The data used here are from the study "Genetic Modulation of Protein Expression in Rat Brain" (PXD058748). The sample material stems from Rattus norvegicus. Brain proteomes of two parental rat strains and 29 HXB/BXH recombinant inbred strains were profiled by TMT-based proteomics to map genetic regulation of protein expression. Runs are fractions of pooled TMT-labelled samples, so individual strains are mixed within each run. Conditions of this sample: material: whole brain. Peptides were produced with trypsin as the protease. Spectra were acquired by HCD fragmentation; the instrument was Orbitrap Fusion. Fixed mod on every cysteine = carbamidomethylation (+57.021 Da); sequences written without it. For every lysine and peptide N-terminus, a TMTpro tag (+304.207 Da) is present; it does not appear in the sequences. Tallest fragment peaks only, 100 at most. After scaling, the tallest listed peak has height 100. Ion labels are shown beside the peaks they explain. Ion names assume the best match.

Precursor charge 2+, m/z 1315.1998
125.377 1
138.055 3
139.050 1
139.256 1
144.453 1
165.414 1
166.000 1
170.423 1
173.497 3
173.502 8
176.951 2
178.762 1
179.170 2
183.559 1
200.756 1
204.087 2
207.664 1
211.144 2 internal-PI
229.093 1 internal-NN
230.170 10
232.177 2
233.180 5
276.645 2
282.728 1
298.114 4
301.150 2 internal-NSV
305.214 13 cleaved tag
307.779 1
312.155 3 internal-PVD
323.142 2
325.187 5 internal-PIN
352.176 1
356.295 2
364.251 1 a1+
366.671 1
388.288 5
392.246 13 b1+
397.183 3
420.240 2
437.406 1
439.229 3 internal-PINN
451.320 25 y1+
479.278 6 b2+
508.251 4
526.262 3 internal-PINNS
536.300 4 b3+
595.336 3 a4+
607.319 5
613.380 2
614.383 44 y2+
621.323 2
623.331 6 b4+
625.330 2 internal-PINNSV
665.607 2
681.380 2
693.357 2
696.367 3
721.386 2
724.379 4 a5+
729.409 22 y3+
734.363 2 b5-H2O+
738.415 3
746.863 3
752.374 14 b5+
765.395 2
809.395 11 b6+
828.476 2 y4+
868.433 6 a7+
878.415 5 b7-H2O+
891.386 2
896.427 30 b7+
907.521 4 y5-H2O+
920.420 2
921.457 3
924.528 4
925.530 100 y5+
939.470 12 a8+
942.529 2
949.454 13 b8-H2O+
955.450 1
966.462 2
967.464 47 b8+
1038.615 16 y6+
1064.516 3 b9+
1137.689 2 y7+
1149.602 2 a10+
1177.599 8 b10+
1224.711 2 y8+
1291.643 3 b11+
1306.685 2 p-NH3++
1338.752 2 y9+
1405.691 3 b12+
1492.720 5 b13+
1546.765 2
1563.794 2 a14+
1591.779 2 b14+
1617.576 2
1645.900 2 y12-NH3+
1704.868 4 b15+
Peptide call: SSGSEGSAPINNSVIPVDYK, 0.99
Formula: C102[13C]14H187N25[15N]4O39
Theoretical neutral mass: 2628.3892 Da
Mass error: -1.6 ppm
Bonds covered: 19 of 19
Organism: Rattus norvegicus
Residues whose order the peaks leave open: none